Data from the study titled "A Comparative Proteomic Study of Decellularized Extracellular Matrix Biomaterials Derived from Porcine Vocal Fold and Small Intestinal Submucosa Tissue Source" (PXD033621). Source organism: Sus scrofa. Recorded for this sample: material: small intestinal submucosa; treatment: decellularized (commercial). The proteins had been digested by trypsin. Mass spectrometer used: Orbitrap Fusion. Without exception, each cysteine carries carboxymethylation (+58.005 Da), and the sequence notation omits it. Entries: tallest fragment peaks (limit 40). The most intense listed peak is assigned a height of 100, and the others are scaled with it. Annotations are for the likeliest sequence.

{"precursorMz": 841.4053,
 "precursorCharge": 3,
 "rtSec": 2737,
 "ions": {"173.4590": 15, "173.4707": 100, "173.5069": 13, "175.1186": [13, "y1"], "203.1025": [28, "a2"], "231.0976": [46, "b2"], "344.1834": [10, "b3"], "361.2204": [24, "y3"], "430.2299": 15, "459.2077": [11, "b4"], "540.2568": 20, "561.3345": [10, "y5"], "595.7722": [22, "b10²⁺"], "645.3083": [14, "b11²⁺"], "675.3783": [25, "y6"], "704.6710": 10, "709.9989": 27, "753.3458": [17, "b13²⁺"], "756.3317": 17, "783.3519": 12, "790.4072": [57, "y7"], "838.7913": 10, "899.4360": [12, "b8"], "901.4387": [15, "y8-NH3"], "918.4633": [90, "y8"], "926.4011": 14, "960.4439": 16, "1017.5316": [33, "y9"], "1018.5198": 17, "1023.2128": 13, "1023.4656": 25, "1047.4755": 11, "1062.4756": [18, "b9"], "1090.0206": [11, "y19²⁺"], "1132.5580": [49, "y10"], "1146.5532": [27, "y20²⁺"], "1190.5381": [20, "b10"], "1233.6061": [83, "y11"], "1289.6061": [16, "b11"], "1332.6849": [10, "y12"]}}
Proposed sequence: TEIDKPSQM[Dioxidation]QVTDVQDNSISVR
P(correct): 90%
Modified residues: dioxidation on M9
Calculated monoisotopic mass: 2521.1966 Da
Precursor error: -1.0 ppm
Explained intensity: 66%
Bonds covered: 15 of 21
Order taken from the database: T1-E2, K5-Q8, S18-I19, S20-V21